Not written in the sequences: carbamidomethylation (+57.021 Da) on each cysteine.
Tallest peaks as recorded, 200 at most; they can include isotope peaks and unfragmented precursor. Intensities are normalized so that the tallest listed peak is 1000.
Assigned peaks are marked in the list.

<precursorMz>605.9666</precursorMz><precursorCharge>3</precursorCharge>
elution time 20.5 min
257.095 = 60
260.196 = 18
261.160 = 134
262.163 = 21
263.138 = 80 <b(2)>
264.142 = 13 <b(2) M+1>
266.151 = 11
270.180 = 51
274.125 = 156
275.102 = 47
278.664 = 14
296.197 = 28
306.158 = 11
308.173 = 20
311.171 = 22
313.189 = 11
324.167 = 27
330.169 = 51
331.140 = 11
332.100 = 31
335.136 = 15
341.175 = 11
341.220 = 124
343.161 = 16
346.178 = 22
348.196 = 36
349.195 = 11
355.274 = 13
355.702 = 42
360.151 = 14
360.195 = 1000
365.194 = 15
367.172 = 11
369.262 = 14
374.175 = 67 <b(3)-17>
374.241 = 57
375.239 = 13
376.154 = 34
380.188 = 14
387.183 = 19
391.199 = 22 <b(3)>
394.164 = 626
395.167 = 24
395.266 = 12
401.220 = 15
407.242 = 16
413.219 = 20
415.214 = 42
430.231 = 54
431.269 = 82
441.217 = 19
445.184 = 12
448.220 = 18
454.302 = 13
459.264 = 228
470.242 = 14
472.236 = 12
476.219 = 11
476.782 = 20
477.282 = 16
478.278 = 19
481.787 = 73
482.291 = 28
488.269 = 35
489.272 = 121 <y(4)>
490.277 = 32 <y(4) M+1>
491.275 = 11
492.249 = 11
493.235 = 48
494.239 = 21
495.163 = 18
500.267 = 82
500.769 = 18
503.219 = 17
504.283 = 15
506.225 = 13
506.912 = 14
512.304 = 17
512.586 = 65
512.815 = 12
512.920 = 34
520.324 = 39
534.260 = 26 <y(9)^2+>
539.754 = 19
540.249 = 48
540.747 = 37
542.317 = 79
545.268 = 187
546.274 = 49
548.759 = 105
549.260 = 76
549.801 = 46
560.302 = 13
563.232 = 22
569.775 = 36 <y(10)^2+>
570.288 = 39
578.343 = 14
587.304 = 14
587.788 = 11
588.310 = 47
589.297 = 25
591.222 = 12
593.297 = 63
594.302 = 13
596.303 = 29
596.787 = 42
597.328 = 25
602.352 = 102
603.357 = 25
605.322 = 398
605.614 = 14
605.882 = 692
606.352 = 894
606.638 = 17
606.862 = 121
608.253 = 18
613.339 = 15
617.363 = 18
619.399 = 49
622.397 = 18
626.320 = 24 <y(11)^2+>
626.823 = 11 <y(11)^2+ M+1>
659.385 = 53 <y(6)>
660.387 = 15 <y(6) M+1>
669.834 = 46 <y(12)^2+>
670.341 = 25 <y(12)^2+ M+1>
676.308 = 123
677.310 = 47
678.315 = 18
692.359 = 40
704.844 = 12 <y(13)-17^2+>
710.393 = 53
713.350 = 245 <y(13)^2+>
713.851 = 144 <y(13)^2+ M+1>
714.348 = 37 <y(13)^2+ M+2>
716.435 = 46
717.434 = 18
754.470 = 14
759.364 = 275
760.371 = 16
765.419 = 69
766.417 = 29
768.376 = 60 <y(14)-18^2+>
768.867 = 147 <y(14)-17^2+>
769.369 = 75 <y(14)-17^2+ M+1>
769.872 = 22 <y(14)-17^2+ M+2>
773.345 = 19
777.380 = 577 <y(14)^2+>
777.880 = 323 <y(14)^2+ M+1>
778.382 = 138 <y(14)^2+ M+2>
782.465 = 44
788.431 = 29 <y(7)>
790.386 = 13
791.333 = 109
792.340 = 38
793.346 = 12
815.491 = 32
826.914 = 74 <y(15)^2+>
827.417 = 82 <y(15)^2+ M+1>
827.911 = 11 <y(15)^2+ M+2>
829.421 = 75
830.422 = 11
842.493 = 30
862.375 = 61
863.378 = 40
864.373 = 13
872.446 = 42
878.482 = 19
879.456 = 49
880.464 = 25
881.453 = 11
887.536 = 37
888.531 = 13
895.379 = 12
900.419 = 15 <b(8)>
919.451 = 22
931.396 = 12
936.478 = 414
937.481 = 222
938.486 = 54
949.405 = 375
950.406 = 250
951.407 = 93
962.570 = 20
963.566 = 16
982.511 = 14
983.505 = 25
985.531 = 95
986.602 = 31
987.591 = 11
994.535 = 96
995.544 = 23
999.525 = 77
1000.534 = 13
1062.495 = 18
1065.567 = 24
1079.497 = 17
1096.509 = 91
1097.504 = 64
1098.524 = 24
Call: YVQSSIAEQEGLSQVR + a sodium ion in place of a proton (+21.982 Da) (site open) - 90%
Organism: Myxococcus xanthus | Precursor neutral mass: 1814.878 Da

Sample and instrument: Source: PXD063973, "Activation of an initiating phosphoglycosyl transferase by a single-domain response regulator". The sample was sourced from Myxococcus xanthus DK 1622. Sample details: strain: DK1622 background; material: cells. Protease for the digest: trypsin. Mass spectrometer Orbitrap Exploris 480, fragmentation HCD.